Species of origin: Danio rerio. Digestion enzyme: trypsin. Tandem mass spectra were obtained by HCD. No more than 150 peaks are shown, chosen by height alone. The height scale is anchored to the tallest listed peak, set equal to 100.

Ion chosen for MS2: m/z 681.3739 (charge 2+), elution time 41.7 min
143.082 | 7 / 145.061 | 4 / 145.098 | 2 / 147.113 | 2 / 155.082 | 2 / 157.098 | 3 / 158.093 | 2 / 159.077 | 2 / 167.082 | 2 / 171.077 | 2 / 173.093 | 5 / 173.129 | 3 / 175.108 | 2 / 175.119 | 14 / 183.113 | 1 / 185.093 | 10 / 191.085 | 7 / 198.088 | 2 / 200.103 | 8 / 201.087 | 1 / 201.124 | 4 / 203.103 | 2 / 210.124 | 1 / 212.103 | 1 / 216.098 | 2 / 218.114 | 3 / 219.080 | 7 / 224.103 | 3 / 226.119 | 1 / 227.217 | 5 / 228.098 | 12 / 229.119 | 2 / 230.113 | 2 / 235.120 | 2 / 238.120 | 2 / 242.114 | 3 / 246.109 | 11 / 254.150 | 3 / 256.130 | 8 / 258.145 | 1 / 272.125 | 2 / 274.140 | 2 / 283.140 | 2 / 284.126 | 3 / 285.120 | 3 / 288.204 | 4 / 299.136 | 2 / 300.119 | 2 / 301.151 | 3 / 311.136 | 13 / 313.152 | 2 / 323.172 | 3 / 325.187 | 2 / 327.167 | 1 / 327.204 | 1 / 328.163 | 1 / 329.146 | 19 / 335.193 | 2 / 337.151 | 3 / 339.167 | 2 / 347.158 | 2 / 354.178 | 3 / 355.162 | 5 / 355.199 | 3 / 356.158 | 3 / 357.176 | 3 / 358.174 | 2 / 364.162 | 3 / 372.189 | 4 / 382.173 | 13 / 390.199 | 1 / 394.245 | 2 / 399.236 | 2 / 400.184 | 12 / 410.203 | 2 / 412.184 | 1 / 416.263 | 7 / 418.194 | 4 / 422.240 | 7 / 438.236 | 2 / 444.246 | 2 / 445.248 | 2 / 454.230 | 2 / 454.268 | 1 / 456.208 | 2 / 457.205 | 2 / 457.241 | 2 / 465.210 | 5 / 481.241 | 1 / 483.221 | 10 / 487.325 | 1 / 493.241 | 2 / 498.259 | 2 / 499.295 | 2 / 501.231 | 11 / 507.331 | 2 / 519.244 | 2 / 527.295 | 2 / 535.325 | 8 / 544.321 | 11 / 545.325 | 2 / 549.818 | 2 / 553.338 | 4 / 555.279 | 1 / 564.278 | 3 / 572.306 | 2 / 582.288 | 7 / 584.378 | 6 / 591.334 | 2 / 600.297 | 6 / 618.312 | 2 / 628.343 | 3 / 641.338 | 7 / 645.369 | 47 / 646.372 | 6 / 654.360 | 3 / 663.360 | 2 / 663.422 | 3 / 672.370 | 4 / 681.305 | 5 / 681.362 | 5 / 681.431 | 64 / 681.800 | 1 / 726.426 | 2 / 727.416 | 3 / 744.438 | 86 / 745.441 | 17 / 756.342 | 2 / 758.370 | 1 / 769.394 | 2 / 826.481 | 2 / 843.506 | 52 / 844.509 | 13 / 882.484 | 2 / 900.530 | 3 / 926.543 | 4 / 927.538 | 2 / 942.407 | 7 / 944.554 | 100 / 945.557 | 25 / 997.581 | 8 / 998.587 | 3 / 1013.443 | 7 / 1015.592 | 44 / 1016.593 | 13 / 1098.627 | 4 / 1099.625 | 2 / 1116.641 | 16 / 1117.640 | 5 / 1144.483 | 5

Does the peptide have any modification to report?
No, none to report.

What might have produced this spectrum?
1. SGTTATVVTQQIR, 99%

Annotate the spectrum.
175.12 → y1
288.20 → y2
416.26 → y3
544.32 → y4
645.37 → y5
744.44 → y6
843.51 → y7
944.55 → y8
1015.59 → y9
1116.64 → y10
145.06 → b2
246.11 → b3
347.16 → b4
418.19 → b5
519.24 → b6
618.31 → b7
158.09 → y1-NH3
399.24 → y3-NH3
527.30 → y4-NH3
628.34 → y5-NH3
726.43 → y6-H2O
727.42 → y6-NH3
826.48 → y7-NH3
926.54 → y8-H2O
997.58 → y9-H2O
499.30 → y9-H2O^2
1098.63 → y10-H2O
549.82 → y10-H2O^2
228.10 → b3-H2O
329.15 → b4-H2O
400.18 → b5-H2O
501.23 → b6-H2O
600.30 → b7-H2O
218.11 → a3
390.20 → a5
672.37 → prec-H2O^2
145.10 → int TA-CO
155.08 → int TA-H2O
159.08 → int GT
173.09 → int TA
173.13 → int TV-CO
175.11 → int TT-CO
183.11 → int TV-H2O
185.09 → int TT-H2O
201.12 → int TV
203.10 → int TT
212.10 → int TQ-H2O
230.11 → int TQ
256.13 → int TTA-H2O
274.14 → int TTA
358.17 → int TQQ
457.24 → int VTQQ
545.33 → y4 iso1
646.37 → y5 iso1
745.44 → y6 iso1
844.51 → y7 iso1
927.54 → y8-H2O iso1
945.56 → y8 iso1
998.59 → y9-H2O iso1
1016.59 → y9 iso1
1099.63 → y10-H2O iso1
1117.64 → y10 iso1

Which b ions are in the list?
b2, b3, b4, b5, b6 and b7.

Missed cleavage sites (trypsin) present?
No missed sites.

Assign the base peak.
m/z 944.554 = y8; the last 8 residues (TVVTQQIR), charge 1+.